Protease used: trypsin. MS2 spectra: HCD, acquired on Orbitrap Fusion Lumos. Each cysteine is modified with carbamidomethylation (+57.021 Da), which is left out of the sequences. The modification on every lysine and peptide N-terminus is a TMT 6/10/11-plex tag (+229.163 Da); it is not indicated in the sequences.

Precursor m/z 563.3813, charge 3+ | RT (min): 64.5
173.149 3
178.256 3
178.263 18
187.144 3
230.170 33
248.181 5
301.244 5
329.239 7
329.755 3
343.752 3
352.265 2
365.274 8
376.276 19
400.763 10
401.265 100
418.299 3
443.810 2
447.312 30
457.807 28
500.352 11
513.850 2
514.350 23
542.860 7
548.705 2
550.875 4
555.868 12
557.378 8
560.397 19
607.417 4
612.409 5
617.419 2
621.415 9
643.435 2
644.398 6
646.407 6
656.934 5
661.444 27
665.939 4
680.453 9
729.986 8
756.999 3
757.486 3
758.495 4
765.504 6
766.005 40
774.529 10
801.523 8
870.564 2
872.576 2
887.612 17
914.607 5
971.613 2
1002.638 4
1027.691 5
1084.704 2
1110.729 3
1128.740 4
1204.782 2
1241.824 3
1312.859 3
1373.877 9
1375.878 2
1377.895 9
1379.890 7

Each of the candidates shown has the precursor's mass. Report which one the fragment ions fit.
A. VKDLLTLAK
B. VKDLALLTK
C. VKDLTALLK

VKDLLTLAK, listed as A. b and y ions matched in the spectrum: 21 for A, 13 for B and 13 for C.

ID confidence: 0.99
Peak identities: 230.17 = whole tag | 301.24 = a1 | 329.24 = b1 | 343.75 = b2^2 | 376.28 = y1 | 401.27 = b3^2 | 447.31 = y2 | 457.81 = b4^2 | 514.35 = b5^2 | 555.87 = b6-H2O^2 | 557.38 = prec-H2O^3 | 560.40 = y3 | 612.41 = b7-H2O^2 | 621.42 = b7^2 | 643.44 = y4-H2O | 656.93 = b8^2 | 661.44 = y4 | 680.45 = y8^2 | 774.53 = y5 | 801.52 = b3 | 887.61 = y6 | 914.61 = b4 | 1002.64 = y7 | 1027.69 = b5 | 1110.73 = b6-H2O | 1128.74 = b6 | 1241.82 = b7 | 1312.86 = b8